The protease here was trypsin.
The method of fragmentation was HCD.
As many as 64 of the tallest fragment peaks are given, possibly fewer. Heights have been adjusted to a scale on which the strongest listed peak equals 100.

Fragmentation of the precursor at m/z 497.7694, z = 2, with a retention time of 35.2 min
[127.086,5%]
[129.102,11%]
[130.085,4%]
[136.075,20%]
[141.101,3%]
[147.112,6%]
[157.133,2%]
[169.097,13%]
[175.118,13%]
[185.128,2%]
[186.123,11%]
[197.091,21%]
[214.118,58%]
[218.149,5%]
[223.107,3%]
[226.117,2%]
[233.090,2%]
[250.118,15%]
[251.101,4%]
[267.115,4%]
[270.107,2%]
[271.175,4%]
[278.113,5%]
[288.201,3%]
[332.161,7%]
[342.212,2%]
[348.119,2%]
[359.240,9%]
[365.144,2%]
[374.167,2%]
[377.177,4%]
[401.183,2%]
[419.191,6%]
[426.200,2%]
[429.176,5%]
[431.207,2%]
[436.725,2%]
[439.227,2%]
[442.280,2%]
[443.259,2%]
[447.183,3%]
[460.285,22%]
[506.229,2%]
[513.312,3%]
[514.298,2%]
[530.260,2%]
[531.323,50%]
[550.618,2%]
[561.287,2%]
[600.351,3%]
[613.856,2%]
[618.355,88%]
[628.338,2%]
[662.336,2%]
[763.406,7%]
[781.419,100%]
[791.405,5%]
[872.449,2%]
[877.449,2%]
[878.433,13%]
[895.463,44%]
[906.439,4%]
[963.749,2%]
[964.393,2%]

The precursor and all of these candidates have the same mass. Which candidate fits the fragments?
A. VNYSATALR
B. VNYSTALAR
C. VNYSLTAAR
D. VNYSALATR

A, sequence VNYSATALR.

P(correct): 99%
What each peak is: {"175.118": "y(1)", "288.201": "y(2)", "359.240": "y(3)", "460.285": "y(4)", "531.323": "y(5)", "618.355": "y(6)", "781.419": "y(7)", "895.463": "y(8)", "214.118": "b(2)", "377.177": "b(3)", "271.175": "y(2)-NH3", "342.212": "y(3)-NH3", "442.280": "y(4)-H2O", "443.259": "y(4)-NH3", "513.312": "y(5)-H2O", "514.298": "y(5)-NH3", "600.351": "y(6)-H2O", "763.406": "y(7)-H2O", "877.449": "y(8)-H2O", "878.433": "y(8)-NH3", "439.227": "y(8)-H2O++", "197.091": "b(2)-NH3", "447.183": "b(4)-NH3", "186.123": "a(2)", "157.133": "internal AL-CO", "185.128": "internal AL", "223.107": "internal YS-CO", "233.090": "internal YS-H2O", "250.118": "internal NY-CO", "251.101": "internal YS", "278.113": "internal NY", "365.144": "internal NYS", "136.075": "Imm-Y"}